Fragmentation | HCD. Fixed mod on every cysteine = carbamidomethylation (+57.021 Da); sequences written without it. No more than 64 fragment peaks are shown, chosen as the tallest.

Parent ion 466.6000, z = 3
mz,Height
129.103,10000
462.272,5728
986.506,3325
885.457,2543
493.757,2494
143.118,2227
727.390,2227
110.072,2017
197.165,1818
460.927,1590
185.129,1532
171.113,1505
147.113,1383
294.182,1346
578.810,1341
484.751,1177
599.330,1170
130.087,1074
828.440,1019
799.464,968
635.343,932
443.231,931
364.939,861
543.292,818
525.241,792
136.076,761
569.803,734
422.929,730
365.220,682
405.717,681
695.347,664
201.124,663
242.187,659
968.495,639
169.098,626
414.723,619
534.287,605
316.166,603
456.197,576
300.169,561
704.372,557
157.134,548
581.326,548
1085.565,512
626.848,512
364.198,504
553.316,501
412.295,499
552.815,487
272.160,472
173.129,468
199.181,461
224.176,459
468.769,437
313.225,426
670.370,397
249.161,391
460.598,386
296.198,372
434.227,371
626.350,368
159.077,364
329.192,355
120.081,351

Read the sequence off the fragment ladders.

At charge 3+, a precursor m/z of 466.6000 gives a neutral mass of 1396.778 Da.

y-ion ladder, read starting at the C-terminus, from H2O plus a proton (19.018):
y1 147.113: +128.095 = K
y2 294.182: +147.069 = F
y3 365.220: +71.038 = A
y4 462.272: +97.052 = P
y5 599.330: +137.058 = H
y6 670.370: +71.040 = A
y7 727.390: +57.020 = G
y8 828.440: +101.050 = T
y9 885.457: +57.017 = G
y10 986.506: +101.049 = T
y11 1085.565: +99.059 = V
From the last y ion up to MH+: 312.22 = tentatively R + R

b series, N-terminal end first, starting from the mass of a proton (1.007):
b2 242.187: +241.180 = possibly K + L/I
b3 313.225: +71.038 = A
b4 412.295: +99.070 = V
b ion 799.464: +387.169 = an unresolved gap

Partial sequence: [241.180]AVTGTGAHPAFK.

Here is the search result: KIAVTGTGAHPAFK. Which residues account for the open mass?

Gap 241.180 -> KI (241.179)
Total: 1396.783 Da calculated, 1396.778 Da from the precursor.

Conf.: 99%
Annotated peaks: 110.072 [immonium H]; 120.081 [immonium F]; 129.103 [y1-18]; 130.087 [y1-17]; 143.118 [int(AV-28)]; 147.113 [y1]; 157.134 [int(IA-28)]; 159.077 [int(TG)]; 169.098 [int(PA)]; 171.113 [int(AV)]; 173.129 [int(VT-28)]; 185.129 [int(IA)]; 201.124 [int(VT)]; 224.176 [b2-18]; 242.187 [b2]; 272.160 [int(AVT)]; 294.182 [y2]; 296.198 [b3-17]; 300.169 [y5^2+]; 313.225 [b3]; 316.166 [int(PAF)]; 364.198 [y7^2+]; 365.220 [y3]; 405.717 [y8-18^2+]; 412.295 [b4]; 414.723 [y8^2+]; 434.227 [y9-18^2+]; 443.231 [y9^2+]; 460.598 [parent-18^3+]; 460.927 [parent-17^3+]; 462.272 [y4]; 468.769 [b10^2+]; 484.751 [y10-18^2+]; 493.757 [y10^2+]; 534.287 [y11-18^2+]; 543.292 [y11^2+]; 552.815 [b12^2+]; 553.316 [b12^2+ 13C]; 569.803 [y12-18^2+]; 578.810 [y12^2+]; 599.330 [y5]; 626.350 [b13^2+]; 626.848 [y13-17^2+]; 635.343 [y13^2+]; 670.370 [y6]; 727.390 [y7]; 799.464 [b9]; 828.440 [y8]; 885.457 [y9]; 968.495 [y10-18]; 986.506 [y10]; 1085.565 [y11]